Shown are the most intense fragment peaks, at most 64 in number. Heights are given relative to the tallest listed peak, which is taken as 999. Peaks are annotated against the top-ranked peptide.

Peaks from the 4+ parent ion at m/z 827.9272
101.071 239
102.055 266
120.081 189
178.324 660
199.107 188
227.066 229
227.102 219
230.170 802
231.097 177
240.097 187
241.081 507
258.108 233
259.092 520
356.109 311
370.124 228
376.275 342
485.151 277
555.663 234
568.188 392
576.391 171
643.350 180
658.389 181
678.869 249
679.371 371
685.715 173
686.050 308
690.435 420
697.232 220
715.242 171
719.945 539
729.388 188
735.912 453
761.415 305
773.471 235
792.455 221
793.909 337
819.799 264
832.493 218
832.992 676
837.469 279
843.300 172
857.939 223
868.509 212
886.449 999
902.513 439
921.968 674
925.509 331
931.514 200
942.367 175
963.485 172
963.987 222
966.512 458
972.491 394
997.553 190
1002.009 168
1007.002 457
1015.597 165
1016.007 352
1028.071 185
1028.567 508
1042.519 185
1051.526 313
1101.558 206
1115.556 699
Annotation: 376.28 = y(1) +K[TMT6plex]; 576.39 = y(2) +K[Lactyl]; 690.44 = y(3) +N; 837.47 = y(4) +M[Oxidation]; 966.51 = y(5) +E; 729.39 = b(10)++; 793.91 = b(11)++ +E; 857.94 = b(13)++ +AG; 886.45 = b(14)++ +G; 921.97 = b(15)++ +A; 972.49 = b(16)++ +T; 1016.01 = b(17)++ +S; 1051.53 = b(18)++ +A; 1115.56 = b(19)++ +Q; 773.47 = y(4)-CH4SO; 902.51 = y(5)-CH4SO; 1015.60 = y(6)-CH4SO; 963.49 = b(16)-H2O++; 963.99 = b(16)-NH3++; 1007.00 = b(17)-H2O++; 1042.52 = b(18)-H2O++; 240.10 = internal EAG-H2O; 258.11 = internal EAG; 101.07 = immonium Q; 102.06 = immonium E; 230.17 = whole tag
Candidate: [TMT6plex]-ELEEISERLEEAGGATSAQIEM[Oxidation]NK[Lactyl]K[TMT6plex] [75%] / another sequence or form [25%]
Measured neutral mass: 3307.680 Da

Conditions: organism=Mus musculus. Conditions of this sample: strain: C57BL/6J; material: quadriceps muscle; extract: TiO2 phosphopeptide enrichment (acetyl-lysine flow-through); sex: female; mixed groups: young, aged, aged + Corylin, pooled reference. The protease used was trypsin. MS used: Orbitrap Fusion Lumos.